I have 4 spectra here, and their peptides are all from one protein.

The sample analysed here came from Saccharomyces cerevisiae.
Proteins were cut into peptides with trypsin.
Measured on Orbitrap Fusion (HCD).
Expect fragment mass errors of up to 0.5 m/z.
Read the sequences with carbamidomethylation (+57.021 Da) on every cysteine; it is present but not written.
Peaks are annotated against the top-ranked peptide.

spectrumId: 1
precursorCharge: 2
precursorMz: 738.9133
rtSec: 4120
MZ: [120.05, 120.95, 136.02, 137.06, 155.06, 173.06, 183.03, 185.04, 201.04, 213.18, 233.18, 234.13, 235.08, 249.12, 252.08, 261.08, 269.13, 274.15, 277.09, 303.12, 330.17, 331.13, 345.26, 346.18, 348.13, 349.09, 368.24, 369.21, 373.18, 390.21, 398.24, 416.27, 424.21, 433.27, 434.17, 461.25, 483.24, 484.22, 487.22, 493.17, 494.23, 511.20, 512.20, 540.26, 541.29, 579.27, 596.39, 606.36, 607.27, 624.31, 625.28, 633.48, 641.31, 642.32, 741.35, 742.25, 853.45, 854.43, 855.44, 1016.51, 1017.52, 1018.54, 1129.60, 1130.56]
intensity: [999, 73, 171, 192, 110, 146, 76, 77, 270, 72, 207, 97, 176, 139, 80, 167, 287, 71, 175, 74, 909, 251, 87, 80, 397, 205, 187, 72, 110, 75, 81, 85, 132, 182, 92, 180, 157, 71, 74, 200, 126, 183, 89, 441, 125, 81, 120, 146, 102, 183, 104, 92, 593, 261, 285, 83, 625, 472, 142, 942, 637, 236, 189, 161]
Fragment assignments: immonium F (120.05), immonium Y (136.02), y1-H2O (137.06), y1 (155.06), a2 (173.06), b2-H2O (183.03), b2 (201.04), y2-NH3 (252.08), y2 (269.13), b3-H2O (330.17), b3 (348.13), y3 (368.24), a4 (433.27), b4 (461.25), y4 (483.24), y5 (540.26), y5 iso1 (541.29), a5 (596.39), b5-H2O (606.36), b5 (624.31), y6 (641.31), y6 iso1 (642.32), y8 (853.45), y9 (1016.51), y9 iso1 (1017.52), y10 (1129.60), y10 iso1 (1130.56)
Candidate: LSFLYLVTGDVNK[Label:13C(6)15N(2)] (confidence 0.99)

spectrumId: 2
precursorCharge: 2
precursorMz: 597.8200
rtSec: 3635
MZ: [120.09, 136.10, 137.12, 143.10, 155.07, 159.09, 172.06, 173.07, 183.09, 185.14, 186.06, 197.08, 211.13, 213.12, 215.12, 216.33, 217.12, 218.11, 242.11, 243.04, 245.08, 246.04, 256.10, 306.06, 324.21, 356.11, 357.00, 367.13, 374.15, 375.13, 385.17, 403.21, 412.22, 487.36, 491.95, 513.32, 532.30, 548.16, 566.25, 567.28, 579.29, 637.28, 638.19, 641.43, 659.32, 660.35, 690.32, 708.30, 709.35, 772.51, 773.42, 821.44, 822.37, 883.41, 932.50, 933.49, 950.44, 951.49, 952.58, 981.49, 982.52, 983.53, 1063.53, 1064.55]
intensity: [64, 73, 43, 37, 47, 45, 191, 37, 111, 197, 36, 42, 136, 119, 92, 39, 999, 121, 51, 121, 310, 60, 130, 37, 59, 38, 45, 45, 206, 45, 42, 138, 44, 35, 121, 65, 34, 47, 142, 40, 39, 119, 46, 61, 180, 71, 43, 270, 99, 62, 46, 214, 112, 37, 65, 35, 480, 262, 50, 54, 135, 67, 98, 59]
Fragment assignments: immonium F (120.09), immonium Y (136.10), y1 (155.07), a2 (217.12), b2 (245.08), y2 (256.10), b3-H2O (356.11), b3 (374.15), b3 iso1 (375.13), y3-H2O (385.17), y3 (403.21), y9++ (532.30), y4-H2O (548.16), y4 (566.25), y4 iso1 (567.28), y5 (637.28), y5 iso1 (638.19), y6-H2O (690.32), y6 (708.30), y6 iso1 (709.35), y7 (821.44), y7 iso1 (822.37), y8-H2O (932.50), y8 (950.44), y8 iso1 (951.49), y9 (1063.53), y9 iso1 (1064.55)
Candidate: MLELAAYFTK[Label:13C(6)15N(2)] (confidence 0.99)

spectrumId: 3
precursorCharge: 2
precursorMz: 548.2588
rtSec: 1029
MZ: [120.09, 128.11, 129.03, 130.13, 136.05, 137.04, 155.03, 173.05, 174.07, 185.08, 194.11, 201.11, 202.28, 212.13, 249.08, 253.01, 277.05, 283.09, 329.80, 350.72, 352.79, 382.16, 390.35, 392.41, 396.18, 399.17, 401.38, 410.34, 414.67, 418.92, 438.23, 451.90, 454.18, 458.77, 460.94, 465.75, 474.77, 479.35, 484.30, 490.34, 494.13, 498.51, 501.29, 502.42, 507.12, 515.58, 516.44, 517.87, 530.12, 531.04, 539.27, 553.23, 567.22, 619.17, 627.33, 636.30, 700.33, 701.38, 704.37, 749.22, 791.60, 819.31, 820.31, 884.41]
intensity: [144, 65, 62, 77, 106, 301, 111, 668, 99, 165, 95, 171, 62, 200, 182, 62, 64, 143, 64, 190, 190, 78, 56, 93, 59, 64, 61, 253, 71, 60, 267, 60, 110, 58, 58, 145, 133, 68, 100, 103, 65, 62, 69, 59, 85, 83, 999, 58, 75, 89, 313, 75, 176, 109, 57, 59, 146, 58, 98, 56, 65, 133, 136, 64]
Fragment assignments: y1 (185.08), a2 (249.08), b2 (277.05), y6++ (352.79), y7++ (410.34), y4 (438.23), y8++ (474.77), precursor-H2O++ (539.27), y5 (567.22), y6 (704.37), y7 (819.31)
Candidate: FEDHEGPVR[Label:13C(6)15N(4)] (confidence 0.99)

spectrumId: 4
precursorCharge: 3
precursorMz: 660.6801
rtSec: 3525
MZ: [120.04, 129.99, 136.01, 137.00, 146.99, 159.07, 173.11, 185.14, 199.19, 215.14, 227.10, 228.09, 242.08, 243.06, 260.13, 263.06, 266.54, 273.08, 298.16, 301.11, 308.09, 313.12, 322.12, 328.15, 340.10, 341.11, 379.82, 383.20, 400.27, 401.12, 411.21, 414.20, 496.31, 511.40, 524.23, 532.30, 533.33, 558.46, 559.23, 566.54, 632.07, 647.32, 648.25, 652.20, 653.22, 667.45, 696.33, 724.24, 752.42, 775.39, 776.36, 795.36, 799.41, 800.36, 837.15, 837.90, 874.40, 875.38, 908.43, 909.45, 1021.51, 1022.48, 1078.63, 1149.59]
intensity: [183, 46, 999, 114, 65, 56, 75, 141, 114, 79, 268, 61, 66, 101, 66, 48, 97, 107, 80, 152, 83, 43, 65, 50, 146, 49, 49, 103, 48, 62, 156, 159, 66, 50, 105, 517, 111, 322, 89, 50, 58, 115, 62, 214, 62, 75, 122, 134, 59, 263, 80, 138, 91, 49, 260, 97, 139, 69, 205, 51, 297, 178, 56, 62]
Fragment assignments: immonium F (120.04), immonium Y (136.01), y1 (185.14), y2 (298.16), b3 (308.09), y8++ (511.40), y4 (532.30), y4 iso1 (533.33), y14+++ (558.46), y5 or b6 (647.32), y12++ (724.24), y6 (775.39), y6 iso1 (776.36), y14++ (837.15), y7 (874.40), y7 iso1 (875.38), y8 (1021.51), y8 iso1 (1022.48), y9 (1149.59)
Candidate: SGYPEIALQFVQDPHIR[Label:13C(6)15N(4)] (confidence 0.99)

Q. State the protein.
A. Coatomer subunit alpha (COP1, P53622).

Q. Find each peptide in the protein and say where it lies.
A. FEDHEGPVR (49-57), SGYPEIALQFVQDPHIR (636-652), LSFLYLVTGDVNK (707-719), MLELAAYFTK (1065-1074).

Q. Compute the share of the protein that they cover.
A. 4% (49 of 1201 residues).